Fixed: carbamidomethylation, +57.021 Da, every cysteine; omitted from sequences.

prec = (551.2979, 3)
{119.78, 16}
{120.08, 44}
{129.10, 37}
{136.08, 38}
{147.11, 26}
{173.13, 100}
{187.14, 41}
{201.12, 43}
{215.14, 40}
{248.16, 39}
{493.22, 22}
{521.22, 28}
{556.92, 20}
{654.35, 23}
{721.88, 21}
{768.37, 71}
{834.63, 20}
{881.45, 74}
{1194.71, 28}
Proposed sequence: SLTLEQVIEDYITK
Est. probability: 90%
Molecular formula: C74H122N16O26
Calculated monoisotopic mass: 1650.8716 Da
Precursor mass error: +0.2 ppm
Intensity explained: 77%
Bonds covered: 5 of 13
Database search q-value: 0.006
Protein: L,D-carboxypeptidase (BATR1942_04170, A0ABM5LV58)
Measured neutral mass: 1650.872 Da
Ions assigned:
{119.78, 16} <unassigned>
{120.08, 44} <unassigned>
{129.10, 37} <y1-H2O>
{136.08, 38} <Imm-Y>
{147.11, 26} <y1>
{173.13, 100} <a2>
{187.14, 41} <int. LT-CO>
{201.12, 43} <b2>
{215.14, 40} <int. LT>
{248.16, 39} <y2>
{493.22, 22} <unassigned>
{521.22, 28} <int. IEDY>
{556.92, 20} <unassigned>
{654.35, 23} <b6-H2O>
{721.88, 21} <unassigned>
{768.37, 71} <y6>
{834.63, 20} <unassigned>
{881.45, 74} <y7>
{1194.71, 28} <unassigned>

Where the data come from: The sample was taken from Bacillus atrophaeus ATCC 9372. Conditions of this sample: strain: ATCC 9372; material: spores; extract: SDS-PAGE single band, trypsin digest. Digestion protease: trypsin. MS used: Q Exactive HF.